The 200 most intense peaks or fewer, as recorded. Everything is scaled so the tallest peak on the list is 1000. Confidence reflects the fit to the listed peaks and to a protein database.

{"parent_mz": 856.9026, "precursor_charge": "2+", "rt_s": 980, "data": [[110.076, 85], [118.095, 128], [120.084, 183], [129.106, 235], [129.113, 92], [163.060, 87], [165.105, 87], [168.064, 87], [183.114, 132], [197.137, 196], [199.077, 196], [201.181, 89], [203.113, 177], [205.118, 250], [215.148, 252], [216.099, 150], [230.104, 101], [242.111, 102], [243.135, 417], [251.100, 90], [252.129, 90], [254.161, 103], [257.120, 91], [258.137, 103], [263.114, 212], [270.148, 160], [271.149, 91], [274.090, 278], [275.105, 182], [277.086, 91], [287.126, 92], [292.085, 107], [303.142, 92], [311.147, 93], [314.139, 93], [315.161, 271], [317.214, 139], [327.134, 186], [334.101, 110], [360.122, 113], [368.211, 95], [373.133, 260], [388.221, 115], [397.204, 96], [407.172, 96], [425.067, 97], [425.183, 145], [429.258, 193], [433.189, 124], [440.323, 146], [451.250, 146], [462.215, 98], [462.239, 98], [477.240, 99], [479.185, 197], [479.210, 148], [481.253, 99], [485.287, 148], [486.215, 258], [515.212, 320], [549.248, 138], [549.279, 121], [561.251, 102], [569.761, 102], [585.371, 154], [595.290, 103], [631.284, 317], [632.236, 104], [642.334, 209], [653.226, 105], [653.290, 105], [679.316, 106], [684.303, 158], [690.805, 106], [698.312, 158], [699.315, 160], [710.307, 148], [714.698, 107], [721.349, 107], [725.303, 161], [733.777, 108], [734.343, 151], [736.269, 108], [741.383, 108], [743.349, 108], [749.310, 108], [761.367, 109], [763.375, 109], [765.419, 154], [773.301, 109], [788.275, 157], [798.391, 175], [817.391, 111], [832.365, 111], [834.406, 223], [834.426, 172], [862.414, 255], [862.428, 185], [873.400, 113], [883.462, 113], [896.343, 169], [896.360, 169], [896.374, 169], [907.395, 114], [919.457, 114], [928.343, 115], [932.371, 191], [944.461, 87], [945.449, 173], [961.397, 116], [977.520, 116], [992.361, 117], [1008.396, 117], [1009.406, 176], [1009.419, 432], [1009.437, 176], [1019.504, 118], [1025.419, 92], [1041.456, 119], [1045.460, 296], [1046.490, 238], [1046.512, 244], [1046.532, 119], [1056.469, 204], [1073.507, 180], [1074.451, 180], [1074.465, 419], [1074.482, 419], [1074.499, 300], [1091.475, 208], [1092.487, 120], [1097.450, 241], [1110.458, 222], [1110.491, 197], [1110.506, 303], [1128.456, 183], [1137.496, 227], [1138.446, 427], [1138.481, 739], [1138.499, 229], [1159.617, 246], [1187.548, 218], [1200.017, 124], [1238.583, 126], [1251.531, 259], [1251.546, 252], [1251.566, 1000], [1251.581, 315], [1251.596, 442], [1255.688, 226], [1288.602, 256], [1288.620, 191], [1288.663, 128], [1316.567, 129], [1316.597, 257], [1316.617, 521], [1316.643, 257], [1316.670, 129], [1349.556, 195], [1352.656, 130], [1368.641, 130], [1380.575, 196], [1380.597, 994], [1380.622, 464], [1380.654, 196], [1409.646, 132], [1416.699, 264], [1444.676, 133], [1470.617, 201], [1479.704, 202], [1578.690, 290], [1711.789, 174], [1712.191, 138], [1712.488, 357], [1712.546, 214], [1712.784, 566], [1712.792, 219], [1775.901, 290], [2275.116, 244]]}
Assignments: {"205.118": "y2 +SV", "462.215": "y4 +EQ", "243.135": "b2 +LE", "486.215": "b4 +EN", "862.414": "b7 +RGY", "1009.437": "b8 +M[+15.9949]", "1138.481": "b9 +E", "1251.566": "b10 +I", "1380.622": "b11 +E", "690.805": "b11(2+)", "315.161": "y3-18", "1074.482": "b9-64", "1316.617": "b11-64", "1444.676": "b12-64", "1578.690": "b13-17", "834.406": "a7", "1110.491": "a9", "1712.784": "precursor", "129.113": "imm R"}
Top candidate: LEENRGYM[+15.9949]EIEQSV, 99%
Mods: oxidation on M8; Formula: C71H113N19O28S; Calculated mass: 1711.7723 Da; Bond coverage: 8 of 13; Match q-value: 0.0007; From protein: Keratinocyte-associated transmembrane protein 2 (KCT2, Q8NC54); Position in protein: 169-182; Measured neutral mass: 1711.791 Da

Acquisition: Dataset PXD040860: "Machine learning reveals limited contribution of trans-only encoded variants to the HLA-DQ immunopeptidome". Organism of origin: Homo sapiens. Experimental condition: run type: fraction series; strain: IHW09084; material: HLA-homozygous B lymphoblastoid cells; medium: RPMI with 15% fetal bovine serum and sodium pyruvate; extract: HLA-DQ-bound peptides (SPVL3 antibody affinity eluate); fraction: RP-HPLC fraction 21. No protease step here; the peptides were measured undigested. Which instrument? TripleTOF 5600.